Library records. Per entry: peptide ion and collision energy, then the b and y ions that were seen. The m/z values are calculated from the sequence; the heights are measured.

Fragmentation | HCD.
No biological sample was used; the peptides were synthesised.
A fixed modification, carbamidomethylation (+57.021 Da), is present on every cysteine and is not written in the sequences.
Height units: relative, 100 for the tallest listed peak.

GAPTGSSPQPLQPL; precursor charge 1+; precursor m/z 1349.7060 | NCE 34
• 129.066  1 = b2
• 132.102  11 = y1
• 226.119  100 = b3
• 229.155  21 = y2
• 327.166  3 = b4
• 357.213  15 = y3
• 384.188  9 = b5
• 471.220  9 = b6
• 558.252  23 = b7
• 567.350  59 = y5
• 655.305  52 = b8
• 695.409  2 = y6
• 783.363  30 = b9
• 792.461  23 = y7
• 879.493  4 = y8
• 880.416  3 = b10
• 993.500  34 = b11
• 1121.559  16 = b12
• 1221.647  7 = y12

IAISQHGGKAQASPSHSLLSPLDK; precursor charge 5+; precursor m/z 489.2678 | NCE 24
• 147.113  11 = y1
• 185.128  100 = b2
• 262.140  6 = y2
• 280.158  1 = y5²⁺
• 298.213  3 = b3
• 325.685  3 = b6²⁺
• 436.758  5 = y8²⁺
• 451.245  2 = y13³⁺
• 472.277  16 = y4
• 493.932  1 = y14³⁺
• 505.287  5 = y9²⁺
• 517.611  2 = y15³⁺
• 524.274  10 = b16³⁺
• 548.803  5 = y10²⁺
• 553.285  20 = b17³⁺
• 559.309  31 = y5
• 560.309  11 = y16³⁺
• 579.316  55 = y17³⁺
• 590.980  14 = b18³⁺
• 597.330  12 = y11²⁺
• 598.323  45 = y18³⁺
• 628.674  3 = b19³⁺
• 640.846  7 = y12²⁺
• 644.010  31 = y19³⁺
• 657.685  9 = b20³⁺
• 672.393  38 = y6
• 676.364  12 = y13²⁺
• 686.696  5 = y20³⁺
• 715.706  44 = y21³⁺
• 717.378  3 = b15²⁺
• 740.394  4 = y14²⁺
• 753.401  1 = y22³⁺
• 775.912  3 = y15²⁺
• 785.477  14 = y7
• 872.509  18 = y8
• 885.966  1 = b18²⁺

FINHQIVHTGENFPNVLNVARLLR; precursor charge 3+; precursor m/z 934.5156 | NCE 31
• 175.119  44 = y1
• 261.160  13 = b2
• 375.203  5 = b3
• 512.262  16 = b4
• 632.896  11 = y11²⁺
• 640.320  49 = b5
• 695.847  9 = b12²⁺
• 706.430  6 = y12²⁺
• 753.404  26 = b6
• 763.452  24 = y13²⁺
• 852.473  18 = b7
• 856.484  33 = y15²⁺
• 907.008  36 = y16²⁺
• 975.537  100 = y17²⁺
• 1025.071  93 = y18²⁺
• 1081.613  93 = y19²⁺
• 1145.643  58 = y20²⁺
• 1214.172  13 = y21²⁺
• 1271.193  14 = y22²⁺

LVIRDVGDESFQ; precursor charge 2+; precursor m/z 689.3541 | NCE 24
• 147.076  100 = y1
• 213.160  10 = b2
• 294.145  44 = y2
• 326.244  1 = b3
• 381.177  9 = y3
• 434.748  1 = b8²⁺
• 482.345  3 = b4
• 499.269  4 = b9²⁺
• 510.219  3 = y4
• 542.785  7 = b10²⁺
• 583.278  2 = y10²⁺
• 597.372  2 = b5
• 616.320  2 = b11²⁺
• 625.246  1 = y5
• 632.812  1 = y11²⁺
• 682.268  4 = y6
• 696.440  10 = b6
• 753.462  3 = b7
• 781.336  1 = y7
• 868.489  6 = b8
• 896.363  1 = y8
• 997.531  11 = b9
• 1052.464  2 = y9
• 1084.563  23 = b10
• 1165.548  4 = y10
• 1231.632  34 = b11
• 1264.617  1 = y11

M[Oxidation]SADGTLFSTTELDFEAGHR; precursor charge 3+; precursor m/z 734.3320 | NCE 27
• 175.119  20 = y1
• 235.075  96 = b2
• 306.112  34 = b3
• 312.178  8 = y2
• 358.677  7 = y6²⁺
• 369.199  23 = y3
• 421.139  26 = b4
• 440.236  36 = y4
• 472.733  15 = y8²⁺
• 537.254  7 = y9²⁺
• 569.279  34 = y5
• 587.778  18 = y10²⁺
• 638.302  27 = y11²⁺
• 681.818  50 = y12²⁺
• 692.292  19 = b7
• 716.347  45 = y6
• 755.352  76 = y13²⁺
• 811.894  51 = y14²⁺
• 831.374  88 = y7
• 862.418  19 = y15²⁺
• 890.929  79 = y16²⁺
• 944.458  69 = y8
• 948.442  100 = y17²⁺
• 983.961  90 = y18²⁺
• 1027.477  43 = y19²⁺
• 1073.501  54 = y9
• 1174.549  37 = y10
• 1275.596  24 = y11
• 1362.628  42 = y12
• 1509.697  18 = y13
• 1622.781  6 = y14

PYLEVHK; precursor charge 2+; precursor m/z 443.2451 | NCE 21
• 147.113  29 = y1
• 261.123  65 = b2
• 284.172  8 = y2
• 370.192  12 = b6²⁺
• 374.207  9 = b3
• 383.240  13 = y3
• 394.719  4 = y6²⁺
• 503.250  11 = b4
• 512.283  20 = y4
• 602.318  9 = b5
• 625.367  100 = y5
• 739.377  19 = b6
• 788.430  57 = y6